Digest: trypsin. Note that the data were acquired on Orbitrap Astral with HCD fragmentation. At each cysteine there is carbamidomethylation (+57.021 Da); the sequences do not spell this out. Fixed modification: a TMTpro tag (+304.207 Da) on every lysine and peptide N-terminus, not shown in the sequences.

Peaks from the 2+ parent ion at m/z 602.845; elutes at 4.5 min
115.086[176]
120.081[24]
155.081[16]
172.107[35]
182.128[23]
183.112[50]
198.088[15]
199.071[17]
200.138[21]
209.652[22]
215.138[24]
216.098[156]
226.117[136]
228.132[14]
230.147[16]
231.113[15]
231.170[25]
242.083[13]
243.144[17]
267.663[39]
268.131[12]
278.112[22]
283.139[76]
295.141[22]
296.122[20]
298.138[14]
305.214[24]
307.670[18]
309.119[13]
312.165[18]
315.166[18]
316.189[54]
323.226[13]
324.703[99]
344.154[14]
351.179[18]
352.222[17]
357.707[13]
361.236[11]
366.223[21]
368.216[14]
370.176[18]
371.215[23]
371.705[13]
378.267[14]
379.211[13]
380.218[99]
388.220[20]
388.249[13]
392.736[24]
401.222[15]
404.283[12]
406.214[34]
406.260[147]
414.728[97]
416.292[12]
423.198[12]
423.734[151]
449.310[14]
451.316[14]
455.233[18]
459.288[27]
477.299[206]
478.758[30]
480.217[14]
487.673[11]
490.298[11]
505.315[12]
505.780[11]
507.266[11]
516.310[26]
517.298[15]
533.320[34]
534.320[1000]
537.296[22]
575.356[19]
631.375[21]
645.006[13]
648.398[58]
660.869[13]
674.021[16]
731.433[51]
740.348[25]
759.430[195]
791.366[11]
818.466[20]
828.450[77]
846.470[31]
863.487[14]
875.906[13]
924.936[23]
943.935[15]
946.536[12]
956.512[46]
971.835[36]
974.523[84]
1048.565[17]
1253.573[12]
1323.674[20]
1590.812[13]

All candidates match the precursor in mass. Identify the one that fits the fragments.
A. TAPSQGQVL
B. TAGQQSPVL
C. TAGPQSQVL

Which one? C, TAGPQSQVL. b and y ions matched in the spectrum: 5 for A, 5 for B and 8 for C.

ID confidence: very strong, 99%
Peak assignments:
155.081 int(GP)
198.088 int(QS-H2O)
200.138 int(QV-CO)
216.098 int(QS)
226.117 int(PQ)
228.132 int(QV)
231.170 y2
283.139 int(GPQ)
305.214 intact tag
315.166 int(SQV)
344.154 int(QSQ)
378.267 a1
406.260 b1
449.310 a2
459.288 b2-H2O
477.299 b2
516.310 b3-H2O
534.320 b3
631.375 b4
731.433 a5
759.430 b5
818.466 a6
828.450 b6-H2O
846.470 b6
956.512 b7-H2O
974.523 b7